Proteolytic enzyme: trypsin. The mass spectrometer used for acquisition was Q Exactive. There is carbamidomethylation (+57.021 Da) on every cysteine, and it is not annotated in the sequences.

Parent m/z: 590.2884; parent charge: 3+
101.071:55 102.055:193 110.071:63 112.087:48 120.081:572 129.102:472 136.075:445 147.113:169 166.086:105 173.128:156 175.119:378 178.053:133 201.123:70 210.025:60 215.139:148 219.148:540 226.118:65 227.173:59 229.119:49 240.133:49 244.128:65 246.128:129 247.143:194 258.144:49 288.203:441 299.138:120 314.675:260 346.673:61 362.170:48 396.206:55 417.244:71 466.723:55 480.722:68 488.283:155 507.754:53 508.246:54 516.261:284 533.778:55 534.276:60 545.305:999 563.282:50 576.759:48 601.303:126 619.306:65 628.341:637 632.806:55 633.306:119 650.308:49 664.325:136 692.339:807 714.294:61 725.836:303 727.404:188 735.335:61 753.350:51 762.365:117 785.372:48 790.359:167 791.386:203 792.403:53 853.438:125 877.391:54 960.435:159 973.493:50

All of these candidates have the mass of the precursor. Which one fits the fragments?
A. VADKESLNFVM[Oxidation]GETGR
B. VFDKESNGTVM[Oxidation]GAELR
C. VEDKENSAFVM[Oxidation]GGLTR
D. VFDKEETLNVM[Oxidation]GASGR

VFDKESNGTVM[Oxidation]GAELR, labeled B. Count the b and y ions that match: 1 for A, 12 for B, 2 for C and 5 for D.

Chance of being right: 99%
Marked peaks: 545.31 -> y5, 692.34 -> y6, 628.34 -> y6-CH4SO, 120.08 -> Imm-F, 219.15 -> a2, 288.20 -> y2, 175.12 -> y1, 314.68 -> y6-CH4SO²⁺, 247.14 -> b2, 102.06 -> Imm-E, 727.40 -> y7-CH4SO, 960.44 -> b9-H2O, 173.13 -> internal TV-CO, 488.28 -> y4, 601.30 -> b5-H2O, 417.24 -> y3, 201.12 -> internal TV, 480.72 -> b9-H2O²⁺, 244.13 -> internal DK, 619.31 -> b5, 346.67 -> y6²⁺, 466.72 -> y9-NH3²⁺, 396.21 -> y7²⁺, 508.25 -> y14³⁺, 877.39 -> b8, 753.35 -> y14-NH3²⁺, 258.14 -> internal KE, 240.13 -> internal KE-H2O, 112.09 -> Imm-R-NH3, 362.17 -> b3